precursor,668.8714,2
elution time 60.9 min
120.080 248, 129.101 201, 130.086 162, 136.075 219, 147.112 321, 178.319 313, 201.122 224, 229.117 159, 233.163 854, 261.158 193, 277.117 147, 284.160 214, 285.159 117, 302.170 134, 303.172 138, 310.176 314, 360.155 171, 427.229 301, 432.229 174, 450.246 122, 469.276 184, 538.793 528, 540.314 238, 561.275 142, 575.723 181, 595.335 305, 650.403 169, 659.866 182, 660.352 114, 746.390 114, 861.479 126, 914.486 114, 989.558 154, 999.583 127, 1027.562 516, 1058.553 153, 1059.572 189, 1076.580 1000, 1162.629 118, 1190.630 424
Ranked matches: {"FISQNRPALYK": "99%"}
Formula: C62H97N17O16
Precursor mass error: -1.3 ppm
Measured neutral mass: 1335.728 Da
Order not fixed by the main ion series: N5-R6, P7-A8
Ions assigned:
147.112: y1
310.176: y2
861.479: y7
989.558: y8
1076.580: y9
538.793: y9²⁺
595.335: y10²⁺
261.158: b2
746.390: b6
914.486: b8
1027.562: b9
1190.630: b10
129.101: y1-H2O
130.086: y1-NH3
1058.553: y9-H2O
233.163: a2
1162.629: a10
659.866: precursor-H2O²⁺
660.352: precursor-NH3²⁺
201.122: int(IS)
120.080: imm F
136.075: imm Y

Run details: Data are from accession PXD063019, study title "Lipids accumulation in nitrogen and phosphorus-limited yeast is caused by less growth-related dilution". Organisms in this study: Yarrowia lipolytica and Rhodotorula toruloides. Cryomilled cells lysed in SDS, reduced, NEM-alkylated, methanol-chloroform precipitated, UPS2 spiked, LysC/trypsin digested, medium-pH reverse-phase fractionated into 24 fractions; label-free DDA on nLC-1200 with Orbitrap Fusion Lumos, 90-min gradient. Protein cleavage by trypsin. How were the ions fragmented? By HCD.